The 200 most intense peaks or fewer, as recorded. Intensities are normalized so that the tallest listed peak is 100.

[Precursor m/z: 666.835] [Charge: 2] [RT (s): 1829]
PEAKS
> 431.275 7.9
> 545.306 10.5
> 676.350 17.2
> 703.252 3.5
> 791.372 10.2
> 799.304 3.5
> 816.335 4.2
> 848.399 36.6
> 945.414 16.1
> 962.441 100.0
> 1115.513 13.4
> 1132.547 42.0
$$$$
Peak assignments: 545.306 y5, 676.350 y6, 791.372 y7, 848.399 y8, 962.441 y9, 1132.547 y11, 945.414 y9-17, 1115.513 y11-17
Proposed peptide: SLGINGDMNGNLK (0.99)
Modified residues: none | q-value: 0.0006 | Neutral mass: 1331.655 Da | Residues the ladder does not order: S1-L2, G3-I4, N9-K13

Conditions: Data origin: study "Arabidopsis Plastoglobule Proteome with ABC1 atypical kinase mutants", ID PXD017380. The sample under study is from Arabidopsis thaliana. Sample conditions: strain: Col-0; time: 2.5 weeks growth; medium: soil, 16 hour photoperiod. enzyme=trypsin. The spectra were recorded on Q Exactive.